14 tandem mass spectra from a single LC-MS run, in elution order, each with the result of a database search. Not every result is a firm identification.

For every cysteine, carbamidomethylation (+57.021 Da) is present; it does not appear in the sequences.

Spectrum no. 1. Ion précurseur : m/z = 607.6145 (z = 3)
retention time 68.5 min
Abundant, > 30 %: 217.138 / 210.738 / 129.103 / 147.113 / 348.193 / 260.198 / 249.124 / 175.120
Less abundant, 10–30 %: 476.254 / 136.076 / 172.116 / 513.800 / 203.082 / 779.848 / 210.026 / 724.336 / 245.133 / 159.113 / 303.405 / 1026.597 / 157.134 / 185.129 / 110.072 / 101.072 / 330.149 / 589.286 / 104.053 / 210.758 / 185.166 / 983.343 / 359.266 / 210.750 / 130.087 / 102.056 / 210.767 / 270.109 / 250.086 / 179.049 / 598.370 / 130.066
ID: MIEPTESEDKEELDR
How sure: long shot
Fragment assignments: E immonium at 102.056, M immonium at 104.053, y1 at 175.120, a2 at 217.138, b2 at 245.133, y12++ at 724.336, y13-H2O++ at 779.848

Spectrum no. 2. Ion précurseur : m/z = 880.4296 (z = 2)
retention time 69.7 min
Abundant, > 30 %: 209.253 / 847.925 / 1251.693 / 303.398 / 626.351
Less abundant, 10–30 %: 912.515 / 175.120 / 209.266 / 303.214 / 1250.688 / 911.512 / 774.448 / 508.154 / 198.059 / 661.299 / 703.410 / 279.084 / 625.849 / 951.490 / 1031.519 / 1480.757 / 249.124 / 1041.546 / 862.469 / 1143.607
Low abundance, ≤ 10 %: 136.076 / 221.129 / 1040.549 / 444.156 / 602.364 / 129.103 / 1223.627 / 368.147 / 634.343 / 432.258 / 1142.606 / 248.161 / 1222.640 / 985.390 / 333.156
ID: MM[Oxidation]NDPLEHATGIEKR via the M+2 peak
How sure: toss-up
Lower-ranked matches: M[Oxidation]MNDPLEHATGIEKR via the M+2 peak - toss-up
Species: Drosophila melanogaster
Fragment assignments (first sequence): y1 at 175.120, b2 at 279.084, y2 at 303.214, y3 at 432.258, b4-CH4SO at 444.156, b4 at 508.154, y5 at 602.364, y11++ at 625.849, y11++ iso1 at 626.351, y6 at 703.410, y7 at 774.448, y8 at 911.512, y8 iso1 at 912.515, y9 at 1040.549, y9 iso1 at 1041.546, y11 at 1250.688, y11 iso1 at 1251.693

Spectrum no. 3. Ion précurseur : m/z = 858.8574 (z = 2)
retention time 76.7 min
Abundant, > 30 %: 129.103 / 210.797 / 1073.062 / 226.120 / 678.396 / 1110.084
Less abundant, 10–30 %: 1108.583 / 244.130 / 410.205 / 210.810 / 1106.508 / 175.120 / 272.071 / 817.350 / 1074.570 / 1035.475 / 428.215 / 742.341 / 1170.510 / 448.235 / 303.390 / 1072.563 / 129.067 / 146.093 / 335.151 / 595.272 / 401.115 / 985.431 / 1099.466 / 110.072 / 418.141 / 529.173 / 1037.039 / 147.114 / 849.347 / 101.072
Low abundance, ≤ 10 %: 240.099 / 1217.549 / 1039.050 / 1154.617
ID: QCEQANNEFM[Oxidation]LCR via the M+1 peak
How sure: near certain
Fragment assignments: a1 at 101.072, y1 at 175.120, b2-NH3 at 272.071, y2 at 335.151, b3-NH3 at 401.115, b3 at 418.141, y3 at 448.235, b4-NH3 at 529.173, y4 at 595.272, y5 at 742.341, precursor-H2O++ at 849.347, y7 at 985.431, y8-CH4SO at 1035.475, y8 at 1099.466, y9-CH4SO at 1106.508, y9 at 1170.510

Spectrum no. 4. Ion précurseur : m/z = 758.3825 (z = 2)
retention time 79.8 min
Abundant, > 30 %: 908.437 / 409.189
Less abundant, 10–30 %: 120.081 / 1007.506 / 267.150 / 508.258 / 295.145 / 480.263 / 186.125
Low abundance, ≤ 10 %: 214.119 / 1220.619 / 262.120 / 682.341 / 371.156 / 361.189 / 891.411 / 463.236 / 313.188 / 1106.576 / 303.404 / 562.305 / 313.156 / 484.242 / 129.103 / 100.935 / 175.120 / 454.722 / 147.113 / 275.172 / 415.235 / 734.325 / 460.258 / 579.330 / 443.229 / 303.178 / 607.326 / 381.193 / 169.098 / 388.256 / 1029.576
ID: FFNVVPENQHQR via the M+1 peak
How sure: near certain
Fragment assignments: F immonium at 120.081, y1 at 175.120, internal NV-CO at 186.125, internal NV at 214.119, internal FN at 262.120, a2 at 267.150, b2 at 295.145, y2 at 303.178, internal NVV at 313.188, internal FNV at 361.189, a3 at 381.193, b3 at 409.189, y7++ at 454.722, internal FNVV at 460.258, a4 at 480.263, b4 at 508.258, a5 at 579.330, b5 at 607.326, y5 at 682.341, internal PENQHQ at 734.325, y7-NH3 at 891.411, y7 at 908.437, y8 at 1007.506, y9 at 1106.576, y10 at 1220.619

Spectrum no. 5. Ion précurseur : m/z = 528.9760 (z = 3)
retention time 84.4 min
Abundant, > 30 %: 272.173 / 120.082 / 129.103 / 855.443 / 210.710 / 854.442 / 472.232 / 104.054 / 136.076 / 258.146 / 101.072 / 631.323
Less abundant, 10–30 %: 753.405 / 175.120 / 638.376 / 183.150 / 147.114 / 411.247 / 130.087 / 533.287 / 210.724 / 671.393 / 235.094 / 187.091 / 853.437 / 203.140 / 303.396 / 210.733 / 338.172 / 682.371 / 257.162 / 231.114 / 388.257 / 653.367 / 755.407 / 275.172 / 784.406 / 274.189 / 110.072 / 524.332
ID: QFGRPLAANQLIQK via the M+1 peak
How sure: toss-up
Fragment assignments: a1 at 101.072, F immonium at 120.082, y1-H2O at 129.103, y1-NH3 at 130.087, y1 at 147.114, y2-H2O at 257.162, y2-NH3 at 258.146, y2 at 275.172, y3 at 388.257, b4-NH3 at 472.232, b10-H2O++ at 533.287, b6-NH3 at 682.371, b7-NH3 at 753.405

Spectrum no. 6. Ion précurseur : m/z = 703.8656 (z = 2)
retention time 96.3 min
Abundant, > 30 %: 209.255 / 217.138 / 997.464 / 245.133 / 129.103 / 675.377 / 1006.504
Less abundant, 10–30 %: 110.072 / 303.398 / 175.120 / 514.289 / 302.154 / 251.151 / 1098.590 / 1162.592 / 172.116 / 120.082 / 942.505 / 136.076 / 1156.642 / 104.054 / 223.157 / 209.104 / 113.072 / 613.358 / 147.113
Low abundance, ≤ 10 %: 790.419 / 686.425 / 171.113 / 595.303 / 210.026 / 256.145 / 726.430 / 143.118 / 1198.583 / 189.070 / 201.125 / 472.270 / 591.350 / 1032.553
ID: MIGVSEAM[Oxidation]NLAVR
How sure: likely
Fragment assignments: M immonium at 104.054, y1 at 175.120, a2 at 217.138, b2 at 245.133, b3 at 302.154, y7-CH4SO at 726.430, y7 at 790.419, y9-CH4SO at 942.505, y9 at 1006.504, y11-CH4SO at 1098.590, y11 at 1162.592

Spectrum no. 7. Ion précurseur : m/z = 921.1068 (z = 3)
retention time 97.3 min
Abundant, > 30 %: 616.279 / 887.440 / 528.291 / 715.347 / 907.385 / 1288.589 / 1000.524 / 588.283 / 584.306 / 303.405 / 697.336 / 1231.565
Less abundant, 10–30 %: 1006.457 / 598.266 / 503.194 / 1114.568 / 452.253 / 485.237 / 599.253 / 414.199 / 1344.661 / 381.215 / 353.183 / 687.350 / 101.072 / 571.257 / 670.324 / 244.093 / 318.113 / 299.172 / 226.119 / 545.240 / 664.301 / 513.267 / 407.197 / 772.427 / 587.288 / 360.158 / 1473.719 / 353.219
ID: RTVGNPFDLNTEQGPQVNEEQMEK via the M+1 peak
How sure: very likely
Fragment assignments: Q immonium at 101.072, internal PQ at 226.119, internal NE at 244.093, internal PFD at 360.158, y3 at 407.197, b5 at 528.291, internal PFDLN at 587.288, y5 at 664.301, b8 at 887.440, y7 at 907.385, b9 at 1000.524, y8 at 1006.457, b10 at 1114.568, y10 at 1231.565, y11 at 1288.589, b12 at 1344.661

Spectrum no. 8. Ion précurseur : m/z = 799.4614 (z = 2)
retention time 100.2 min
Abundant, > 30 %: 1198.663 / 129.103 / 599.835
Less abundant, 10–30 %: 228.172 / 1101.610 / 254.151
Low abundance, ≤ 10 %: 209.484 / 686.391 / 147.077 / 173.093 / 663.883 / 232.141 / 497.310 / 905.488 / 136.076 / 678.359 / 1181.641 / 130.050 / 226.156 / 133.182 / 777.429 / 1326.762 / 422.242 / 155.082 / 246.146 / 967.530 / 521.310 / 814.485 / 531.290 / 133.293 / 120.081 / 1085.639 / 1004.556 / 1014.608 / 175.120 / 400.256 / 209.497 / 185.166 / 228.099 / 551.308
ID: ATVKPPVQVFGLEGR
How sure: near certain
Precursor mass error: +5.9 ppm
Species: Drosophila melanogaster
Fragment assignments: F immonium at 120.081, b2-H2O at 155.082, b2 at 173.093, y1 at 175.120, internal KP at 226.156, internal VK at 228.172, y2 at 232.141, b3-H2O at 254.151, b4 at 400.256, internal PPVQ at 422.242, b5 at 497.310, internal PPVQV at 521.310, y5 at 531.290, y10++ at 551.308, y11++ at 599.835, y12++ at 663.883, y6 at 678.359, y7 at 777.429, y8 at 905.488, y9 at 1004.556, y10 at 1101.610, y11-NH3 at 1181.641, y11 at 1198.663, y12 at 1326.762

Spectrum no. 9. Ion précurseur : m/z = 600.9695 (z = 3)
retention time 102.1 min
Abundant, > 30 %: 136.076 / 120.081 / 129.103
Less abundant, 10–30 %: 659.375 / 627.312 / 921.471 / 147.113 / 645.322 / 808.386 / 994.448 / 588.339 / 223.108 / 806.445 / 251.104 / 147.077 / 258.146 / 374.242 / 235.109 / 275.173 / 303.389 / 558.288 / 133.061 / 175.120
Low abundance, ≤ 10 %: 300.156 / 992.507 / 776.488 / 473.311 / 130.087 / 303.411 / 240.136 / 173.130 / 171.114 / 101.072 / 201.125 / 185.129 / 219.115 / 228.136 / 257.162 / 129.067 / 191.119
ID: KGN[Deamidated]GTVSYADFADVVQK via the M+1 peak
How sure: very likely
Fragment assignments: Q immonium at 101.072, F immonium at 120.081, y1-H2O at 129.103, y1-NH3 at 130.087, Y immonium at 136.076, y1 at 147.113, internal TV-CO at 173.130, internal FA-CO at 191.119, internal TV at 201.125, internal FA at 219.115, internal SY-CO at 223.108, internal VQ at 228.136, internal YA at 235.109, internal SY at 251.104, y2-H2O at 257.162, y2-NH3 at 258.146, y2 at 275.173, y3 at 374.242, y4 at 473.311, b6 at 558.288, y5 at 588.339, b7-H2O at 627.312, b7 at 645.322, y6 at 659.375, y7 at 806.445, b8 at 808.386, y8 at 921.471, y9 at 992.507, b10 at 994.448

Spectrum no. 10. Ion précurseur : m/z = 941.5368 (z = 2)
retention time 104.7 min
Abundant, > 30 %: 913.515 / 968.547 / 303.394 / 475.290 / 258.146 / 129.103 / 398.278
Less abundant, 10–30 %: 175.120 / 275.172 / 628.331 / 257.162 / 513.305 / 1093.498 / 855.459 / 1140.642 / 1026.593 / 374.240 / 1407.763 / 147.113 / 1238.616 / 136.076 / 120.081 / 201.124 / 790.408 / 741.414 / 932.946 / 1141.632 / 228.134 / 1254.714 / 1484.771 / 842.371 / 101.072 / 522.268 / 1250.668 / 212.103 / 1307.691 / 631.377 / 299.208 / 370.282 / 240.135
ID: KGLVDDLNLPNAGVTVQK via the M+1 peak
How sure: very likely
Species: Drosophila melanogaster
Fragment assignments: Q immonium at 101.072, y1-H2O at 129.103, y1 at 147.113, internal VT at 201.124, internal PN at 212.103, internal LN at 228.134, y2-H2O at 257.162, y2-NH3 at 258.146, y2 at 275.172, b3 at 299.208, a4 at 370.282, y3 at 374.240, b4 at 398.278, y4 at 475.290, b5 at 513.305, b6 at 628.331, y6 at 631.377, b7 at 741.414, b8 at 855.459, y9 at 913.515, b9 at 968.547, y10 at 1026.593, y11 at 1140.642, b12 at 1250.668, b13 at 1307.691

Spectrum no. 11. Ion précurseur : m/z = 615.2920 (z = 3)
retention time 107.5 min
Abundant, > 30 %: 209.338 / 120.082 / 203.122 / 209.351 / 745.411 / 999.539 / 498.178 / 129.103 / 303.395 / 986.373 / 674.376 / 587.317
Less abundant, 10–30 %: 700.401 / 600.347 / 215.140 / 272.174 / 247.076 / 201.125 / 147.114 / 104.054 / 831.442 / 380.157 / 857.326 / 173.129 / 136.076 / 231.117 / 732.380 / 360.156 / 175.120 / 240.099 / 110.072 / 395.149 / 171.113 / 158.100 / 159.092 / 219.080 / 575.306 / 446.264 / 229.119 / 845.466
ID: [Formyl]-HSMNPFDEIAVEEAVK
How sure: likely
Lower-ranked matches: HS[Formyl]MNPFDEIAVEEAVK - long shot
Fragment assignments (first sequence): M immonium at 104.054, H immonium at 110.072, F immonium at 120.082, y1-H2O at 129.103, y1 at 147.114, internal PFD at 360.156, y4 at 446.264, b4 at 498.178, y5 at 575.306, y6 at 674.376, y7 at 745.411, b7 at 857.326, b8 at 986.373

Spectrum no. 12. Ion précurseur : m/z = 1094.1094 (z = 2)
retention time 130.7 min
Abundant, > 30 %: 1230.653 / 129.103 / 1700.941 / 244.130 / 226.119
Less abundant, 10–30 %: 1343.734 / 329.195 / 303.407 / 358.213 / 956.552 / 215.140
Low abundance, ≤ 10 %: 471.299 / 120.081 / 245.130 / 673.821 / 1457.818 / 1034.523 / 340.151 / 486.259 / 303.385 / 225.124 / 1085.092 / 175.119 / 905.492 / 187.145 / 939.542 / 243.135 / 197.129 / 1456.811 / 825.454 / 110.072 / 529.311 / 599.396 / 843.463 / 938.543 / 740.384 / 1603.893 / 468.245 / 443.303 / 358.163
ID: ELDKPFLLPVENVYSIPGR via the M+1 peak
How sure: very likely
Fragment assignments: F immonium at 120.081, y1 at 175.119, internal PV at 197.129, a2 at 215.140, b2-H2O at 225.124, b2 at 243.135, internal DK at 244.130, internal PF at 245.130, y3 at 329.195, b3-H2O at 340.151, b3 at 358.163, internal PFL at 358.213, b4-H2O at 468.245, internal PFLL at 471.299, b4 at 486.259, y5 at 529.311, b7-H2O at 825.454, b7 at 843.463, y8 at 905.492, b8-H2O at 938.543, b8-H2O iso1 at 939.542, b8 at 956.552, y9 at 1034.523, precursor-NH3++ at 1085.092, y11 at 1230.653, y12 at 1343.734, y13 at 1456.811, y13 iso1 at 1457.818, y14 at 1603.893, y15 at 1700.941

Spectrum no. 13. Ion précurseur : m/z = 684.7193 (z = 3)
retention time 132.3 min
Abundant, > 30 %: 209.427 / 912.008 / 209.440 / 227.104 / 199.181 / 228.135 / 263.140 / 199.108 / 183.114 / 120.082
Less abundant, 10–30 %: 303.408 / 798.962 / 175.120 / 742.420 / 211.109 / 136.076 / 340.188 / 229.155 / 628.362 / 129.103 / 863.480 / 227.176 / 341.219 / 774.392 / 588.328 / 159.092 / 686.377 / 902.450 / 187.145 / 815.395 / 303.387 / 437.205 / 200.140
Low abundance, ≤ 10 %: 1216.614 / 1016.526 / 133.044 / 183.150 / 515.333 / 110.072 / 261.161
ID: LNPELLDDLNRLEIVQR via the M+2 peak
How sure: very likely
Fragment assignments: y1 at 175.120, a2 at 200.140, b2-NH3 at 211.109, b2 at 228.135, internal PEL at 340.188, internal IVQ at 341.219, b4-NH3 at 437.205, y4 at 515.333, y10++ at 628.362, y12++ at 742.420, y13++ at 798.962, y14++ at 863.480, y15++ at 912.008

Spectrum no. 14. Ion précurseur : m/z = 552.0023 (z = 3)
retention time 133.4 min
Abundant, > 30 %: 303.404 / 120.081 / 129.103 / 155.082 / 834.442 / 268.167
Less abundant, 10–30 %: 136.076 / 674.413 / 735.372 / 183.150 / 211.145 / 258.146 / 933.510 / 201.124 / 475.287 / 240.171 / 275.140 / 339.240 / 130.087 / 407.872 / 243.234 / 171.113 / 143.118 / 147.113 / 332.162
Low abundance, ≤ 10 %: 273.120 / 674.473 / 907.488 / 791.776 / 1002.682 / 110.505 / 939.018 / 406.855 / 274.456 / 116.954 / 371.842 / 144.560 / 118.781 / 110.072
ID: IPGIPLKVVMESLQK via the M+2 peak
How sure: near certain
Species: Drosophila melanogaster
Fragment assignments: y1-H2O at 129.103, y1-NH3 at 130.087, y1 at 147.113, a2 at 183.150, b2 at 211.145, a3 at 240.171, y2-NH3 at 258.146, b3 at 268.167, internal PLK at 339.240, y4 at 475.287, y6 at 735.372, y7 at 834.442, y8 at 933.510

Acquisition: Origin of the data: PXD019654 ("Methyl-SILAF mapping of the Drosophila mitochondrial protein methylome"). The sample was taken from Drosophila melanogaster. The study maps mitochondrial protein methylation in Drosophila larvae using stable isotope labelling of amino acids in flies (methyl-SILAF) on holidic food. These runs appear to test whether folate species contribute methyl groups to proteins: larvae were fed heavy-labelled serine and total lysates were compared with a background run. Protein digestion was performed with trypsin. Fragmentation: HCD.